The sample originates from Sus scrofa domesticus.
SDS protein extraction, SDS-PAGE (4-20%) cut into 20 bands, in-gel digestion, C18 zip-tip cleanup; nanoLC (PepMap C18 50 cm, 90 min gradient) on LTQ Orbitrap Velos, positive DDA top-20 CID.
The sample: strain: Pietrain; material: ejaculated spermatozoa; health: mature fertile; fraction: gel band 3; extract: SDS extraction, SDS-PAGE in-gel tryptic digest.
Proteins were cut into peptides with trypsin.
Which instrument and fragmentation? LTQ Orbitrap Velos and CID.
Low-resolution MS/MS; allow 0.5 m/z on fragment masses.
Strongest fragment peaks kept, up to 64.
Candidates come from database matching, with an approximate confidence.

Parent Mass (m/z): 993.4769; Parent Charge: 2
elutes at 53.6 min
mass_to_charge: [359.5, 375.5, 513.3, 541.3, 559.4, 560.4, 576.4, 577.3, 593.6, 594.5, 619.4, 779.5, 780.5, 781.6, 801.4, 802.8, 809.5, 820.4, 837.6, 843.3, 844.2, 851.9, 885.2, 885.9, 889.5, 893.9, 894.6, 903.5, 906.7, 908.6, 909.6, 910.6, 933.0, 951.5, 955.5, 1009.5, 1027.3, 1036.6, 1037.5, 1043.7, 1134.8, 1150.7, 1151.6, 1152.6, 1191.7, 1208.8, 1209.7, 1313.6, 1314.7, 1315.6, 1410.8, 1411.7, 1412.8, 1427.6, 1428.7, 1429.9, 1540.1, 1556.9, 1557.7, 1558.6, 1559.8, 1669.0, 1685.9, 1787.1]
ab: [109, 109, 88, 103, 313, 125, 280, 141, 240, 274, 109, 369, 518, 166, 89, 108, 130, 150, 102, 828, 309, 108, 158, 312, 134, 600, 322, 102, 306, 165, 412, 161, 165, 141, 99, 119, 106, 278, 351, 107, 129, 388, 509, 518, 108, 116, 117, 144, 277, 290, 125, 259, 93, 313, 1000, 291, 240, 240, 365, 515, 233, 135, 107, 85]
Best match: SITKENYNQEWW(+31.99)SLR (favoured); SITKENYNQEW(+31.99)WSLR (outside chance)
The doubt is over which residue is modified.
Annotated peaks, taking the likeliest candidate: 843.3 [y12++] | 893.9 [y13++] | 1150.7 [y8+] | 779.5 [y5+] | 559.4 [b5+] | 1427.6 [y10+] | 906.7 [b14++] | 1036.6 [y7+] | 1556.9 [y11+] | 593.6 [y4+] | 908.6 [y6+] | 1313.6 [y9+] | 1410.8 [y10-NH3+] | 560.4 [b5+ iso1] | 541.3 [b5-H2O+]